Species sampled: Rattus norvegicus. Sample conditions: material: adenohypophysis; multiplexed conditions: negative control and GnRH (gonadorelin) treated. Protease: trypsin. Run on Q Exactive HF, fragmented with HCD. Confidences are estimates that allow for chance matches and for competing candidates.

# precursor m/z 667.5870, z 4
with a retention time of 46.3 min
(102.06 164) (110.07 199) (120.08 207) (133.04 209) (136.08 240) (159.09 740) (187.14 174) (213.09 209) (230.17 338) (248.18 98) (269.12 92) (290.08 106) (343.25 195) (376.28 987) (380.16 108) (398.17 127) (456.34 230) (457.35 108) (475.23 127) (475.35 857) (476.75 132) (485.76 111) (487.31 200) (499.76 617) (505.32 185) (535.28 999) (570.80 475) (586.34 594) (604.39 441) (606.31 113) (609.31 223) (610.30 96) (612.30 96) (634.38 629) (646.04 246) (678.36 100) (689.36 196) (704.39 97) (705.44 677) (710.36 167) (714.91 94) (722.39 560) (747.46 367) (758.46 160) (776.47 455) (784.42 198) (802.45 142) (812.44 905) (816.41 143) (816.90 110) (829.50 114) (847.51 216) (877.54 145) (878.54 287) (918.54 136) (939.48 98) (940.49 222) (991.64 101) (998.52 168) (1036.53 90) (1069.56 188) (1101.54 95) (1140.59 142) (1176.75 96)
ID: [TMT6plex]-VTGFLC[Carbamidomethyl]EPDPVHFSEAM[Oxidation]EK[TMT6plex]
Certainty: confident, 99%
Chemical formula: C113[13C]8H185N25[15N]2O36S2 | Monoisotopic mass: 2666.3126 Da | Protein's organism: Rattus norvegicus | Precursor neutral mass: 2666.319 Da | Residues the ladder does not order: V1-G3, C6-E7, P8-D9, P10-V11, H12-F13, S14-M17
Assigned peaks: 102.06 imm. E, 110.07 imm. H, 120.08 imm. F, 133.04 imm. C(cam), 230.17 intact tag, 376.28 y1, 487.31 b3, 505.32 y2, 612.30 y8(2+), 634.38 b4, 678.36 y10-CH4SO(2+), 710.36 y10(2+), 747.46 b5, 816.41 y12(2+), 939.48 y6, 1036.53 b7